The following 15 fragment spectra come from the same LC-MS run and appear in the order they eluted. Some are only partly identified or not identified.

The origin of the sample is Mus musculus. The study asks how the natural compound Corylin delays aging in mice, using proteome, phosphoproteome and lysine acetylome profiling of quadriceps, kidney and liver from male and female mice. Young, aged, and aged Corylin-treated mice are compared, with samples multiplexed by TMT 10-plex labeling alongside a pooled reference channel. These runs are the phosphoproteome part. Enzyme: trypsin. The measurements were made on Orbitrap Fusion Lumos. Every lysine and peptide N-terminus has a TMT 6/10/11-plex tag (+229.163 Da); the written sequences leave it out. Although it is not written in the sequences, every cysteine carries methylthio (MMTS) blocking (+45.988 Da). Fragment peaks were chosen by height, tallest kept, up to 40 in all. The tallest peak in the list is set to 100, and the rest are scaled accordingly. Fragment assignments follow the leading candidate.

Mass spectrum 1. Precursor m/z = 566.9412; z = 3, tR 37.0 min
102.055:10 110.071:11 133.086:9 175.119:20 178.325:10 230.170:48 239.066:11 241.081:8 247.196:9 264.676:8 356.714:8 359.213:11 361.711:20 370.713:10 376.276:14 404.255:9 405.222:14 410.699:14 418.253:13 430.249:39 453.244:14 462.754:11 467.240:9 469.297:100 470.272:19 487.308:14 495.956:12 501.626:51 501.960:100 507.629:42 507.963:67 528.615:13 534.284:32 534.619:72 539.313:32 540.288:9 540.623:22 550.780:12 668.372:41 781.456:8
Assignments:
230.170: intact tag
668.372: y6
534.284: prec-H3PO4+++
175.119: y1
470.272: y4
453.244: y4-NH3
410.699: b5-H3PO4++
467.240: b6-H3PO4++
781.456: y7
Possible sequences:
* S(+79.97)RTPS(+79.97)LPTPPTR (0.40)
* SRT(+79.97)PS(+79.97)LPTPPTR (0.25)
* S(+79.97)RT(+79.97)PSLPTPPTR (0.20)
Positional isomers that this scan does not fully resolve.
Species: Mus musculus

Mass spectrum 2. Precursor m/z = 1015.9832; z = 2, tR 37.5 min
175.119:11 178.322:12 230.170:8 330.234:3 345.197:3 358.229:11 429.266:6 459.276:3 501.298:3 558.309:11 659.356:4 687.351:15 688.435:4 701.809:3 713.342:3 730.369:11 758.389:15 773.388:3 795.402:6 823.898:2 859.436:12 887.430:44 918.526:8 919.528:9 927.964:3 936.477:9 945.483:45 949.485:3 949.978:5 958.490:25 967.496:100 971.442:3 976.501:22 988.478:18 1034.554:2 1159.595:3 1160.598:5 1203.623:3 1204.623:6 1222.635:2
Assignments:
175.119: y1
730.369: b5
919.528: y8 M+1
230.170: intact tag
918.526: y8
688.435: y6
713.342: b5-NH3
345.197: b1
501.298: b2
1203.623: y11-H3PO4
Possible sequences:
* DRGGDTS(+79.97)DTESSIIIR (0.55)
* DRGGDT(+79.97)SDTESSIIIR (0.35)
Positional isomers that this scan does not fully resolve.
Species: Mus musculus

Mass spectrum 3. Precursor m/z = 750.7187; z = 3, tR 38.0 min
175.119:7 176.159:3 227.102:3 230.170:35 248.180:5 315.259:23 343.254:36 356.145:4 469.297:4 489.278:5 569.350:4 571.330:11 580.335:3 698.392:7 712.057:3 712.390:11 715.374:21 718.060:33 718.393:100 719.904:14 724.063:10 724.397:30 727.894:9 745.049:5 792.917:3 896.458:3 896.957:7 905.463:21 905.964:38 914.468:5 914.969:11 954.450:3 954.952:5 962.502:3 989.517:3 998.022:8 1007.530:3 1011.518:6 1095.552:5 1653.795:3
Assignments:
905.964: y14-H3PO4++ M+1
343.254: b1
230.170: intact tag
718.060: prec-H3PO4+++
315.259: a1
905.463: y14-H3PO4++
715.374: y6
571.330: y8-H3PO4++
727.894: y11-H3PO4++
698.392: b4
175.119: y1
1011.518: b7
489.278: y4
745.049: prec-NH3+++
954.952: y14++ M+1
569.350: b3
356.145: int PEE
954.450: y14++
Possible sequences:
* IPEEPTDKS(+79.97)PETVNR (0.98)
Error: -0.2 ppm
Matched intensity: 53%
Species: Mus musculus
Order not fixed by the main ion series: P2-E3, P5-D7, K8-S9, P10-E11, T12-N14

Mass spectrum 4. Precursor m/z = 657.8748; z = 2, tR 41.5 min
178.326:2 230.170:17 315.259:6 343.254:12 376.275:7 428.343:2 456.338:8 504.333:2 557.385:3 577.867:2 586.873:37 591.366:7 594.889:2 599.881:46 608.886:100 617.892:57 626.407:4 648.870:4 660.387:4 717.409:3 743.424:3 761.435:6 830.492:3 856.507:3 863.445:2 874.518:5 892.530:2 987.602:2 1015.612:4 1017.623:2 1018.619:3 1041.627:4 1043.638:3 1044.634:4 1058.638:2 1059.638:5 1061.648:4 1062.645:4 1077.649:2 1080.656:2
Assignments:
608.886: prec-H3PO4++
230.170: intact tag
343.254: b1
456.338: b2
376.275: y1
591.366: y3
315.259: a1
761.435: y5-H3PO4
874.518: y6-H3PO4
626.407: b4-H3PO4
660.387: y4-H3PO4
648.870: prec-H2O++
557.385: b3
504.333: y2
428.343: a2
Possible sequences:
* LLTS(+79.97)SQK (0.98)
Error: -0.8 ppm
Matched intensity: 48%
Species: Mus musculus
Order not fixed by the main ion series: none

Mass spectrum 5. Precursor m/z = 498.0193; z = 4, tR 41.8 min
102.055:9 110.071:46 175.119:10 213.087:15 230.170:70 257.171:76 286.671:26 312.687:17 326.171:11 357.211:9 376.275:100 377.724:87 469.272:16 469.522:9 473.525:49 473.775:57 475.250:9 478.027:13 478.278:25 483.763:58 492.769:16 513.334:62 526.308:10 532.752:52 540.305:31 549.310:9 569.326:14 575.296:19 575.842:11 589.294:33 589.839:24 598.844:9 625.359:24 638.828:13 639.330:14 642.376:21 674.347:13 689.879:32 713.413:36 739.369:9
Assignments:
376.275: y1
377.724: b5-H3PO4++
257.171: y2++
230.170: intact tag
513.334: y2
483.763: b7-H3PO4++
473.775: prec-H3PO4++++ M+1
532.752: b7++
473.525: prec-H3PO4++++
110.071: immonium H
713.413: y4
589.294: b8++
689.879: b11-H3PO4++
540.305: b8-H3PO4++
286.671: b3++
589.839: b9-H3PO4++
642.376: y3
312.687: y3-H2O++
213.087: int PD
639.330: b9++ M+1
569.326: y8++
638.828: b9++
674.347: b10++
326.171: int PDI
102.055: immonium E
357.211: y4++
Possible sequences:
* EGRLS(+79.97)PDIVAEHK (0.99)
Error: -0.8 ppm
Matched intensity: 84%
Species: Mus musculus
Order not fixed by the main ion series: E1-R3, L4-S5, P6-D7

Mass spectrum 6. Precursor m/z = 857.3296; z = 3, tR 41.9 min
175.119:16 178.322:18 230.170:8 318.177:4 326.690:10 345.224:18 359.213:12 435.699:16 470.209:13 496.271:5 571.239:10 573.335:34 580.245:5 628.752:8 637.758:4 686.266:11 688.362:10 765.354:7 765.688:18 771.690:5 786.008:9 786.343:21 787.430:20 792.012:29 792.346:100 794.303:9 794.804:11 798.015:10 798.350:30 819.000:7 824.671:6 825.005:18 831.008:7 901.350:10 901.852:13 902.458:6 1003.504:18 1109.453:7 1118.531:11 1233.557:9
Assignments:
573.335: y5
787.430: y7
1003.504: y9
345.224: y3
175.119: y1
435.699: b5-H3PO4++
359.213: b1
1118.531: y10
688.362: y6
326.690: b3++
1233.557: y11
230.170: intact tag
902.458: y8
824.671: prec-H3PO4+++
496.271: b2
318.177: b3-NH3++
Possible sequences:
* EHRCS(+79.97)SS(+79.97)DDDTDVDVEGLR (0.50)
* EHRCS(+79.97)S(+79.97)SDDDTDVDVEGLR (0.45)
* EHRCSS(+79.97)S(+79.97)DDDTDVDVEGLR (0.05)
Positional isomers that this scan does not fully resolve.
Species: Mus musculus

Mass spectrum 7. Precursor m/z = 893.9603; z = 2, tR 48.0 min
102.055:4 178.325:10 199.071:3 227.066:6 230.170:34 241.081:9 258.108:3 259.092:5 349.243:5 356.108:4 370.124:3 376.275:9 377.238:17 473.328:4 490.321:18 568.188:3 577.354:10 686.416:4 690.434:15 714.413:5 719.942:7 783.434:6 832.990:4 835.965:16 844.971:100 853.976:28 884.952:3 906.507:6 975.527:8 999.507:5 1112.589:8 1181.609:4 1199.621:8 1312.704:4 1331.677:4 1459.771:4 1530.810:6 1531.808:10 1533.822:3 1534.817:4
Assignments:
844.971: prec-H3PO4++
230.170: intact tag
490.321: b2
377.238: b1
690.434: y4
577.354: b3
376.275: y1
1112.589: y8-H3PO4
1199.621: b9-H3PO4
975.527: y7-H3PO4
783.434: b5-H3PO4
906.507: y6
999.507: b7-H3PO4
349.243: a1
714.413: b4
1312.704: y10-H3PO4
686.416: a4
884.952: prec-H2O++
Possible sequences:
* FLSHS(+79.97)TDSLNK (0.98)
Error: -0.4 ppm
Matched intensity: 65%
Species: Mus musculus
Order not fixed by the main ion series: T6-D7, S8-N10

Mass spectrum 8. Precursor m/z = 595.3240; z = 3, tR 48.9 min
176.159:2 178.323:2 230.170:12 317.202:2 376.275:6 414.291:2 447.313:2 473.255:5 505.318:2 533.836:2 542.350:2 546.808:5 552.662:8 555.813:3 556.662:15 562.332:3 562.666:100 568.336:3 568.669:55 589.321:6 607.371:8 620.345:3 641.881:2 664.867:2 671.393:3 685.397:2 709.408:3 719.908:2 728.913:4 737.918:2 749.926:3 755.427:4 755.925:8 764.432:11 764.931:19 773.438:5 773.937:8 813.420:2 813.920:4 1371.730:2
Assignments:
562.666: prec-H3PO4+++
230.170: intact tag
607.371: y6++
376.275: y1
589.321: prec-H2O+++
546.808: b6-H3PO4++
473.255: b3-H3PO4
620.345: b7-H3PO4++
709.408: y4
533.836: y5++
317.202: b1
447.313: y2
685.397: y8-H3PO4++
641.881: y7-H3PO4++
Possible sequences:
* SSS(+79.97)FKDFAK (0.90)
* SS(+79.97)SFKDFAK (0.10)
Positional isomers that this scan does not fully resolve.
Error: -1.4 ppm
Matched intensity: 47%
Species: Mus musculus
Order not fixed by the main ion series: S2-S3, D6-F7

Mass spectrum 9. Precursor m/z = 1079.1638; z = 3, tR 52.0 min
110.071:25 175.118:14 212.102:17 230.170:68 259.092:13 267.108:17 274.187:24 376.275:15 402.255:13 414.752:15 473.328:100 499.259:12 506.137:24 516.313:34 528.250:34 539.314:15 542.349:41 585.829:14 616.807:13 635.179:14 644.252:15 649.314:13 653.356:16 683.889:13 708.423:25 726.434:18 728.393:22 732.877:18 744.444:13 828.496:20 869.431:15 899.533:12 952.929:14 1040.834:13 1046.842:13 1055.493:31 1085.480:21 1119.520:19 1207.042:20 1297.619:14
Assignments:
473.328: y2
230.170: intact tag
542.349: y3-H3PO4
528.250: b8++
1055.493: b8
110.071: immonium H
1085.480: b17++
726.434: y5-H3PO4
267.108: int EH
653.356: b4
869.431: b6
539.314: b3
376.275: y1
1297.619: b10
259.092: int EE
649.314: b10++
402.255: b2
Possible sequences:
* TAHNSEADLEESFNEHELEPSS(+79.97)PK (0.85)
Error: -2.0 ppm
Matched intensity: 54%
Species: Mus musculus
Order not fixed by the main ion series: T1-A2, S5-E6, A7-D8, L9-E10, E11-E17, L18-S22

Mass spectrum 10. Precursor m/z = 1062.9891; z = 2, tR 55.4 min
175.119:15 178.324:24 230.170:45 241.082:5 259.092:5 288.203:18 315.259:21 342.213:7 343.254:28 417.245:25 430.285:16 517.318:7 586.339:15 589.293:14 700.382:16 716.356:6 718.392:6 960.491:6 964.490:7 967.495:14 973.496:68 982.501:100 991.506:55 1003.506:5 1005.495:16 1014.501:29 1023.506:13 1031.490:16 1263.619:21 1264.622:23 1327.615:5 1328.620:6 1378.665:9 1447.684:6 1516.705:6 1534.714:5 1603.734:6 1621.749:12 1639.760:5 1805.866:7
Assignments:
230.170: intact tag
343.254: b1
417.245: y3
1264.622: y11-CH4SO M+1
315.259: a1
1263.619: y11-CH4SO
288.203: y2
700.382: b5-H3PO4
430.285: b2
175.119: y1
586.339: b4-H3PO4
517.318: b3
960.491: b7-H3PO4
716.356: y6-CH4SO
1328.620: y11 M+1
1003.506: y9-CH4SO
1327.615: y11
Possible sequences:
* ISSS(+79.97)NPYSTVTM(+15.99)DELR (0.65)
* ISSSNPY(+79.97)STVTM(+15.99)DELR (0.15)
* ISSSNPYS(+79.97)TVTM(+15.99)DELR (0.15)
Positional isomers that this scan does not fully resolve.
Species: Mus musculus

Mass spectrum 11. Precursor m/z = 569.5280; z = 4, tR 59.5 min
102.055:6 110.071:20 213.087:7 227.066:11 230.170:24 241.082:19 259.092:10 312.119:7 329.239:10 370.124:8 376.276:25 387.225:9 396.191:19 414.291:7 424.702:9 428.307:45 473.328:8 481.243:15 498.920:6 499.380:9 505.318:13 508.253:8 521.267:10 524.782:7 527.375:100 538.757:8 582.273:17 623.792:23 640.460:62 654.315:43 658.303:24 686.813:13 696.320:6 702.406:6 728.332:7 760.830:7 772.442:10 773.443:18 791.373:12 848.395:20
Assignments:
527.375: b3
640.460: b4
428.307: b2
654.315: y3
376.276: y1
230.170: intact tag
623.792: y9-H3PO4++
110.071: immonium H
848.395: y5
396.191: y4++
582.273: y8++
481.243: y6++
505.318: y2
791.373: y4
329.239: b1
424.702: y5++
499.380: a3
538.757: y7++
102.055: immonium E
Possible sequences:
* VVVLM(+15.99)GST(+79.97)SDLGHCEK (0.60)
* VVVLM(+15.99)GS(+79.97)TSDLGHCEK (0.25)
* VVVLM(+15.99)GSTS(+79.97)DLGHCEK (0.15)
Positional isomers that this scan does not fully resolve.
Species: Mus musculus

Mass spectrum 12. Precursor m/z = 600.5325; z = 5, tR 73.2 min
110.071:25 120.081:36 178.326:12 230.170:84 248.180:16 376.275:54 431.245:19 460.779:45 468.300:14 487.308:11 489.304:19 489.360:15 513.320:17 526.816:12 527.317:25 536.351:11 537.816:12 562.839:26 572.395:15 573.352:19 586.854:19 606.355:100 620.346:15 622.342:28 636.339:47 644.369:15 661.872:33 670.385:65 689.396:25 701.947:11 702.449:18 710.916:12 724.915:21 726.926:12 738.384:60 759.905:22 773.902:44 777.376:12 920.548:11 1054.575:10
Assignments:
606.355: y6++
230.170: intact tag
670.385: y7++
738.384: b12++
376.275: y1
636.339: b10++
460.779: b7-H3PO4++
773.902: b13++
120.081: immonium F
661.872: y7-NH3++
562.839: y5++
689.396: b12-H3PO4++
724.915: b13-H3PO4++
489.304: y4++
620.346: y3
726.926: y8++
537.816: b9-H3PO4++
487.308: int KE
920.548: b7-H3PO4
Possible sequences:
* ALRPPSS(+79.97)PGVFGALQSFKEDK (0.85)
* ALRPPS(+79.97)SPGVFGALQSFKEDK (0.15)
Positional isomers that this scan does not fully resolve.
Error: -1.2 ppm
Matched intensity: 67%
Species: Mus musculus
Order not fixed by the main ion series: A1-V10, F11-G12, E19-D20

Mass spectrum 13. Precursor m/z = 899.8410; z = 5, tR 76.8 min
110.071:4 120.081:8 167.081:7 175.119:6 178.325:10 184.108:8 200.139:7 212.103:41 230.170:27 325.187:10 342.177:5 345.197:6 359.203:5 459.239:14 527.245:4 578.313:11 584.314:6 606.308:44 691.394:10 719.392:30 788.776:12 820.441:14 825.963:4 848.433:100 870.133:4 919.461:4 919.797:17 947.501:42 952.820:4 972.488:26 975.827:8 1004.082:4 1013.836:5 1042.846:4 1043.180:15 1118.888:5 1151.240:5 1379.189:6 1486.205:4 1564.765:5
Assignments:
848.433: b5
606.308: b3
947.501: b6
212.103: int PN
719.392: b4
230.170: intact tag
972.488: y9
459.239: b2
820.441: a5
578.313: a3
325.187: int PNL
691.394: a4
184.108: int PN-CO
120.081: immonium F
584.314: y5
175.119: y1
345.197: b1
342.177: y3-NH3
359.203: y3
919.461: y20+++
Possible sequences:
* DNFLEVPNLS(+79.97)DSVCEDEEVKATFKPGFSPQPSR (0.35)
* DNFLEVPNLSDS(+79.97)VCEDEEVKATFKPGFSPQPSR (0.35)
* DNFLEVPNLSDSVCEDEEVKAT(+79.97)FKPGFSPQPSR (0.20)
Positional isomers that this scan does not fully resolve.
Species: Mus musculus

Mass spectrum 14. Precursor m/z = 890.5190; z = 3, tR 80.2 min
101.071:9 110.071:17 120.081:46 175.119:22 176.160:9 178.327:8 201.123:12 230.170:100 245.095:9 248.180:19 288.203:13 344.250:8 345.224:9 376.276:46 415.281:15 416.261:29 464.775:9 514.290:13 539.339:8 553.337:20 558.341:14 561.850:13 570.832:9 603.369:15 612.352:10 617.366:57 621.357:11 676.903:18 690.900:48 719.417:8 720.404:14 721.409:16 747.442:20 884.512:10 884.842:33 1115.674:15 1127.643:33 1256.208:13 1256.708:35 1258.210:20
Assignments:
230.170: intact tag
884.842: prec-NH3+++
1127.643: b17++
416.261: y4
175.119: y1
1115.674: y9
558.341: y9++
514.290: b7++
621.357: b9++
612.352: b9-H2O++
884.512: prec-H2O+++
570.832: b8++
464.775: y7-NH3++
Possible sequences:
* REVENVAITALEGLKGDLAGR (0.90)
Error: +2.8 ppm
Matched intensity: 37%
Species: Mus musculus
Order not fixed by the main ion series: R1-A7, A10-E12, G13-D17, L18-G20

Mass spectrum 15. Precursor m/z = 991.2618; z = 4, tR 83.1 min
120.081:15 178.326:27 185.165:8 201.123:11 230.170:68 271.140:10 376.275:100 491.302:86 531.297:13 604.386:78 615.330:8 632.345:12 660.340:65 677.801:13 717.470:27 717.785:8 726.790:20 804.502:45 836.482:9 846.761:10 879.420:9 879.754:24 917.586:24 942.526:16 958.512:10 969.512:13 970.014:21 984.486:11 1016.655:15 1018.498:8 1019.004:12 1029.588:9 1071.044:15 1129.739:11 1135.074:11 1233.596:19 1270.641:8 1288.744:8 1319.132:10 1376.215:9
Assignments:
376.275: y1
491.302: y2
604.386: y3
230.170: intact tag
660.340: b4
804.502: y5
717.470: y4
917.586: y6
1016.655: y7
531.297: b3
632.345: a4
1019.004: b15-H3PO4++ M+1
984.486: b8-H3PO4
201.123: int LS
1129.739: y8
271.140: int VNG
1018.498: b15-H3PO4++
Possible sequences:
* ATEEPS(+79.97)GTGS(+79.97)DELIKSDQVNGVLVLSLLDK (0.60)
* ATEEPSGT(+79.97)GS(+79.97)DELIKSDQVNGVLVLSLLDK (0.20)
* ATEEPS(+79.97)GT(+79.97)GSDELIKSDQVNGVLVLSLLDK (0.05)
Positional isomers that this scan does not fully resolve.
Species: Mus musculus